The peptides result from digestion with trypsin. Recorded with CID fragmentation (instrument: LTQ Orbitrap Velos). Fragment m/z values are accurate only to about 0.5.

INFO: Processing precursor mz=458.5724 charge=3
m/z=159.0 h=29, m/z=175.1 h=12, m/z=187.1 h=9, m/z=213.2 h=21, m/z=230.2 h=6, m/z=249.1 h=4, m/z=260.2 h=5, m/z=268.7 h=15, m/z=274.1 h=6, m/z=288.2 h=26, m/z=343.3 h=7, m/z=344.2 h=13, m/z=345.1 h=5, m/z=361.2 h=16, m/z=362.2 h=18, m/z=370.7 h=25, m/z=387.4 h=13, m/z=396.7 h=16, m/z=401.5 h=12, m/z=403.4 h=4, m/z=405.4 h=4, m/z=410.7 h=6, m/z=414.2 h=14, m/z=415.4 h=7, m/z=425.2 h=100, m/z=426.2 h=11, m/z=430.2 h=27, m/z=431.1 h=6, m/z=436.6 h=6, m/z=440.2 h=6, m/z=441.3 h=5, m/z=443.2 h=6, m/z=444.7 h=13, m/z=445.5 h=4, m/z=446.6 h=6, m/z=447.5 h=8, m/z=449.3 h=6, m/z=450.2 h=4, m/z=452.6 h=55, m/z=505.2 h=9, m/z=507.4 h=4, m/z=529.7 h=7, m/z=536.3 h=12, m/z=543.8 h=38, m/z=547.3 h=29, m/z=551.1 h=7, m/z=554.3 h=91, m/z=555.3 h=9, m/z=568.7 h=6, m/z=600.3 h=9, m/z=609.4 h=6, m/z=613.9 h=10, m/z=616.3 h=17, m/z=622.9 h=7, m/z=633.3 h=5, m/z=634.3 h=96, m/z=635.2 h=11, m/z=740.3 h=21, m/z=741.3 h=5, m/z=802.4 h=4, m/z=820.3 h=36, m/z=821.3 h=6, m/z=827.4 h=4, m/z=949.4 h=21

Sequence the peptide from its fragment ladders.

With a charge of 3+, the precursor at m/z 458.5724 amounts to 1372.695 Da as a neutral molecule.

y series (read from the C-terminus; start 19.018, water plus a proton):
y1 175.1: +156.1 = R
y2 288.2: +113.1 = L/I
y3 425.2: +137.0 = H
y4 554.3: +129.1 = E
y5 740.3: +186.0 = W
y6 827.4: +87.1 = S
Beyond the last y ion, up to the whole peptide (MH+): 546.3 = a gap (could be M + W, after taking off the terminal +229.16, in either order)

b series, read from the N-terminus, beginning at a proton (1.007):
b1 361.2: +360.2 = M with the terminal +229.16
b2 547.3: +186.1 = W
b3 634.3: +87.0 = S
b4 820.3: +186.0 = W
b5 949.4: +129.1 = E
End of the b ladder to MH+ - H2O: 406.3 = unidentified residues

[TMT6plex]-MWSWEHIR matches; calculated mass 1372.691 Da. Caveat: nothing in these steps tells L from I.

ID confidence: very high, 99%
Identified fragments: 159.0 Imm-W, 175.1 y1, 213.2 y3²⁺, 268.7 y4-H2O²⁺, 288.2 y2, 361.2 b1, 370.7 y5²⁺, 410.7 b4²⁺, 414.2 y6²⁺, 425.2 y3, 426.2 y3 iso1, 452.6 precursor-H2O³⁺, 507.4 y7²⁺, 543.8 b6²⁺, 547.3 b2, 554.3 y4, 555.3 y4 iso1, 600.3 b7²⁺, 616.3 b3-H2O, 634.3 b3, 635.2 b3 iso1, 740.3 y5, 741.3 y5 iso1, 802.4 b4-H2O, 820.3 b4, 821.3 b4 iso1, 827.4 y6, 949.4 b5